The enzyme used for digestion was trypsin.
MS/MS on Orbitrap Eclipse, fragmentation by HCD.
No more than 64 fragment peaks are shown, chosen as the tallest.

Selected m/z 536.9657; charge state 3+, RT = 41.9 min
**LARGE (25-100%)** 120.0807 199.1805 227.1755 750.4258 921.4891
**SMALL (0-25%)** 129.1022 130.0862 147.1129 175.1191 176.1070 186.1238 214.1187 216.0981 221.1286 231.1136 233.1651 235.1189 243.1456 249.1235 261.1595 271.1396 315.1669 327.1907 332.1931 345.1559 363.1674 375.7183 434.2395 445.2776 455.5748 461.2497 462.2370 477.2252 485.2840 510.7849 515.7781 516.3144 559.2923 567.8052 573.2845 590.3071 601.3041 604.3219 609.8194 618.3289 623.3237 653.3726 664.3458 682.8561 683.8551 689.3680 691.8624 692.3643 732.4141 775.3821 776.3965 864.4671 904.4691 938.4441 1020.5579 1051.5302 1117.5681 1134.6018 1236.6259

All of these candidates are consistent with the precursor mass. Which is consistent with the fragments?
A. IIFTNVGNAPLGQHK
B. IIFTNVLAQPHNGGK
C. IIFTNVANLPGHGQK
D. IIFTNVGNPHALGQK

Option D: IIFTNVGNPHALGQK.

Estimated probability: 99%
Marked peaks: imm. F 120.0807 | y1-H2O 129.1022 | y1-NH3 130.0862 | y1 147.1129 | internal-NV-CO 186.1238 | a2 199.1805 | internal-NV 214.1187 | internal-TN 216.0981 | internal-FT-CO 221.1286 | b2 227.1755 | internal-FT-H2O 231.1136 | internal-IF-CO 233.1651 | internal-PH 235.1189 | internal-FT 249.1235 | internal-IF 261.1595 | internal-NVG 271.1396 | y3-NH3 315.1669 | y6^2 327.1907 | y3 332.1931 | internal-FTN-H2O 345.1559 | internal-FTN 363.1674 | y7^2 375.7183 | y4 445.2776 | y9^2 461.2497 | internal-FTNV 462.2370 | y10^2 510.7849 | y5 516.3144 | y11-NH3^2 559.2923 | y11^2 567.8052 | internal-PHALGQ 604.3219 | y12-NH3^2 609.8194 | y12^2 618.3289 | y6 653.3726 | y13-H2O^2 682.8561 | y13^2 691.8624 | y13^2+i 692.3643 | y7 750.4258 | y8 864.4671 | y9-NH3 904.4691 | y9 921.4891 | y10 1020.5579 | y11-NH3 1117.5681 | y11 1134.6018